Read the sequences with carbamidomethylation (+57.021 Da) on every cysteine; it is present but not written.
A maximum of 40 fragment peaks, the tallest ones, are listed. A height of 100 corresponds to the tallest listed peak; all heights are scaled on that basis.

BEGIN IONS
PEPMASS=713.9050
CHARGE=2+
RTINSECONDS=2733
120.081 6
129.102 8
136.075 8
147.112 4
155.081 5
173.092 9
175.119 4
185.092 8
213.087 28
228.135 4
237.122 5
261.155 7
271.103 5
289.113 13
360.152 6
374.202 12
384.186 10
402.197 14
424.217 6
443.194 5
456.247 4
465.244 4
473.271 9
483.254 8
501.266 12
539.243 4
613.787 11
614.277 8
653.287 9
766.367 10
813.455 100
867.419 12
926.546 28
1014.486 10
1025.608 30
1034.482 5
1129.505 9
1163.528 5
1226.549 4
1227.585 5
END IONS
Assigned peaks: 175.119 y1 +R, 813.455 y8, 926.546 y9 +I, 1025.608 y10 +V, 289.113 b4, 402.197 b5 +I, 501.266 b6 +V, 271.103 b4-H2O, 384.186 b5-H2O, 483.254 b6-H2O, 374.202 a5, 473.271 a6, 155.081 internal AT-H2O, 173.092 internal AT, 228.135 internal QV
Candidate: SSGGIVIPATAQVAR [very likely, 90%]
Modified residues: none
Monoisotopic mass: 1425.7940 Da
Bonds covered: 5 of 14
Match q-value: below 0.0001
Source protein: 10 kDa chaperonin (RAM_47195, A0A9R0UE76)
Position in protein: 32-46
Organism: Amycolatopsis mediterranei
Observed mass: 1425.795 Da

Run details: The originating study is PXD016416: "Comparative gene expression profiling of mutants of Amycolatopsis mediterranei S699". Species of origin: Amycolatopsis mediterranei S699. Experimental condition: material: cells. Proteolysis was carried out with trypsin. Instrument for these spectra: Q Exactive.